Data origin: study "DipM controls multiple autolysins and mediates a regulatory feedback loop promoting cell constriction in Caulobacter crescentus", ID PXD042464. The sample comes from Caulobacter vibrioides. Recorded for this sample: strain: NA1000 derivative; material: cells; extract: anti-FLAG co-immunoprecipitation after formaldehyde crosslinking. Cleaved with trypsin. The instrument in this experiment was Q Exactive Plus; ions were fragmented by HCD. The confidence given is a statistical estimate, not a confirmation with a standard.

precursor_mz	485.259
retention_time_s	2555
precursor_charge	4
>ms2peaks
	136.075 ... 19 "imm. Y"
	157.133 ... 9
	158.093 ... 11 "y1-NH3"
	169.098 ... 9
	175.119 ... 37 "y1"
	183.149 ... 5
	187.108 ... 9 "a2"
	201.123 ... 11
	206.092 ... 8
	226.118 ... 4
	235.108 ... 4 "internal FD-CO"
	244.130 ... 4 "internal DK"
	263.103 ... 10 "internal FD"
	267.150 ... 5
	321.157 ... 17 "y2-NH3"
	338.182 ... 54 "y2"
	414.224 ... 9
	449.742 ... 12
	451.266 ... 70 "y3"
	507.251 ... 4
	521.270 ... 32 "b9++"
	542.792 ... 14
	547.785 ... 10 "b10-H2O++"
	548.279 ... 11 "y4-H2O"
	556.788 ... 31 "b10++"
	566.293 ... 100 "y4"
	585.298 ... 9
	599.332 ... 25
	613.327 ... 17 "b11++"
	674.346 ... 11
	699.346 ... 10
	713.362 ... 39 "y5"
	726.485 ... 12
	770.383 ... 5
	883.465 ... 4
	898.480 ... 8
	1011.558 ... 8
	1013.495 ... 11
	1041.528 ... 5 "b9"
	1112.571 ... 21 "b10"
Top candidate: VDKNAIREDALFDIYR
Assignment confidence: 90%
Other candidates: none
Modifications: none | Calculated mass: 1937.0007 Da | Bond coverage: 7 of 15 | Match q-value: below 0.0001 | From protein: DNA-directed RNA polymerase subunit beta (rpoB, B8GZW7)